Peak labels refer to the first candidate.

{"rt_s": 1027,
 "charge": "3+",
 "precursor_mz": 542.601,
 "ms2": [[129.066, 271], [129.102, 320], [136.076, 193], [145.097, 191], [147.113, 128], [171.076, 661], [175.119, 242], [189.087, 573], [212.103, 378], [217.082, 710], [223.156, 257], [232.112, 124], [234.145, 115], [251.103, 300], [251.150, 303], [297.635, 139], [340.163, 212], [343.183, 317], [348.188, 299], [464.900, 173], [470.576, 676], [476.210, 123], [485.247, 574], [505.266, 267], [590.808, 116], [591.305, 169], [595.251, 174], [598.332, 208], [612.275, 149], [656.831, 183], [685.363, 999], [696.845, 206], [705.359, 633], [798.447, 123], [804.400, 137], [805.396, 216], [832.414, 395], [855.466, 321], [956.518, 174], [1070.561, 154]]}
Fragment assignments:
y1-18	129.102
y1	147.113
a2	189.087
int PN	212.103
b2	217.082
int IH-28	223.156
y2	234.145
int IH	251.150
int PNQ	340.163
y6(2+)	343.183
y3	348.188
y13(3+)	470.576
y4	485.247
y11-18(2+)	590.808
y11-17(2+)	591.305
y5	598.332
int PNQNTG	612.275
y12(2+)	656.831
y6	685.363
y13-17(2+)	696.845
y13(2+)	705.359
y7	798.447
y8	855.466
y9	956.518
y10	1070.561
Likeliest peptide: TDPNQNTGISIHNSK
ID confidence: confident
Molecular formula: C66H108N22O26
Calculated mass: 1624.7805 Da
Bonds covered: 12 of 14
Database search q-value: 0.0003
Neutral mass: 1624.781 Da

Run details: Proteolytic enzyme: trypsin. The data come from Q Exactive HF.